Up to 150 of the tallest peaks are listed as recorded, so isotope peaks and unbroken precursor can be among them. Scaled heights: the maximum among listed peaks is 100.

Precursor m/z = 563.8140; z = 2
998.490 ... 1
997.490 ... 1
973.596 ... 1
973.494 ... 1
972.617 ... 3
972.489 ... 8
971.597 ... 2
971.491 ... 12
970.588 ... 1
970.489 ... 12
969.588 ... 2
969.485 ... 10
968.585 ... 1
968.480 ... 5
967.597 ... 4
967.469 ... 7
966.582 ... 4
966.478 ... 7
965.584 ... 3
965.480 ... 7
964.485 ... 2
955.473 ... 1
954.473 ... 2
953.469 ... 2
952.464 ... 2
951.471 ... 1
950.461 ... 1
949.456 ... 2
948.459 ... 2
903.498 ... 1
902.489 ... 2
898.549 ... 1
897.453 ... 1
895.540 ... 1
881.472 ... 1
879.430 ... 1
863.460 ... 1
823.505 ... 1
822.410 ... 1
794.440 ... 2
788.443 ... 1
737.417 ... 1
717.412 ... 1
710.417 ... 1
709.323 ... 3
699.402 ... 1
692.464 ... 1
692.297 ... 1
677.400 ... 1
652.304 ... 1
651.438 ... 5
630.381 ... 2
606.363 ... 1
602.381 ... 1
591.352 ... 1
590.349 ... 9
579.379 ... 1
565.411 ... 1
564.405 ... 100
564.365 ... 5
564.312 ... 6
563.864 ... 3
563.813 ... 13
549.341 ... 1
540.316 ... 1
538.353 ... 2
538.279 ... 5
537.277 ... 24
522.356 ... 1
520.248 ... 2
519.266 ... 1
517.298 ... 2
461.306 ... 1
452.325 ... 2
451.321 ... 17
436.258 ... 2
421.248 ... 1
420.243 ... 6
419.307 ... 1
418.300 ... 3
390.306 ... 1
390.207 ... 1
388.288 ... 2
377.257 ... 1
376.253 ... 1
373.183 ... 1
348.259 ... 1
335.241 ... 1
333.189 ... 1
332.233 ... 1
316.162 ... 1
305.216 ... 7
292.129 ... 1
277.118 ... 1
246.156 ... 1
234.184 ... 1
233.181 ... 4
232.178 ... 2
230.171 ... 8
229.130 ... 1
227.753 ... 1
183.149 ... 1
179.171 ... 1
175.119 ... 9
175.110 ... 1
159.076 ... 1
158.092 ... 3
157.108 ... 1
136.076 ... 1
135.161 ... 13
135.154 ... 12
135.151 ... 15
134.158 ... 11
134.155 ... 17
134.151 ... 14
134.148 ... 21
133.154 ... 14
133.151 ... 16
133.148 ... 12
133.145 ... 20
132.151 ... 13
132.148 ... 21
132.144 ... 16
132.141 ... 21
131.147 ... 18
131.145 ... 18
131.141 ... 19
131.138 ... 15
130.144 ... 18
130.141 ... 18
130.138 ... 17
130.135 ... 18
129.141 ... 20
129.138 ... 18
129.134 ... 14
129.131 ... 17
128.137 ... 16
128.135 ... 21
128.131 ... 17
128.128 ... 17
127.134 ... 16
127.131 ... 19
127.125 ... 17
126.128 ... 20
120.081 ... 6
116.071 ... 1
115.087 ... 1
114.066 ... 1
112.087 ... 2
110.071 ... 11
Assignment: (tmtpro)-LGDFGSAR
Reliability: very high
PTMs: a TMTpro tag on the N-terminus
Molecular formula: C43[13C]7H80N12[15N]2O15
Theoretical neutral mass: 1125.6103 Da
Cleavages seen: 7 of 7
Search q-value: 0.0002
From protein: Serine/threonine-protein kinase Nek3 (NEK3, P51956)
Organism: Homo sapiens
Measured neutral mass: 1125.613 Da
Residues whose order the peaks leave open: none
Fragment annotation:
imm(R-NH3) 112.087
imm(F) 120.081
reporter ion 126.128
reporter ion 127.125
reporter ion 127.131
reporter ion 127.134
reporter ion 128.128
reporter ion 128.131
reporter ion 128.135
reporter ion 128.137
reporter ion 129.131
reporter ion 129.134
reporter ion 129.138
reporter ion 129.141
reporter ion 130.135
reporter ion 130.138
reporter ion 130.141
reporter ion 130.144
reporter ion 131.138
reporter ion 131.141
reporter ion 131.145
reporter ion 131.147
reporter ion 132.141
reporter ion 132.144
reporter ion 132.148
reporter ion 132.151
reporter ion 133.145
reporter ion 133.148
reporter ion 133.151
reporter ion 133.154
reporter ion 134.148
reporter ion 134.151
reporter ion 134.155
reporter ion 134.158
reporter ion 135.151
reporter ion 135.154
reporter ion 135.161
y1-H2O 157.108
y1-NH3 158.092
y1 175.119
y2-NH3 229.130
y2 246.156
FGS internal 292.129
tag ion 305.216
y3-NH3 316.162
y3 333.189
y4-NH3 373.183
y4 390.207
a1 390.306
b1 418.300
b1 M+1 419.307
y5-H2O 519.266
y5-NH3 520.248
y5 537.277
y5 M+1 538.279
precursor^2 563.813
precursor^2 M+1 564.312
b3 590.349
b3 M+1 591.352
y6 652.304
y7-NH3 692.297
y7 709.323
b4 737.417
b5 794.440
b6-H2O 863.460
b6 881.472

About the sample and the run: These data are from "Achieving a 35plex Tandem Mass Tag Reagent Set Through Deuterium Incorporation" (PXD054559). Derived from Homo sapiens. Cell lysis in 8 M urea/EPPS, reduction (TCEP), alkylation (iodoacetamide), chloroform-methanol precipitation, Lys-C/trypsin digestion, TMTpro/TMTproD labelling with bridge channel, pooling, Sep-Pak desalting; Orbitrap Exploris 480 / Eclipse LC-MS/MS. Experimental condition: material: cells. Digest: trypsin. Fragmented using HCD.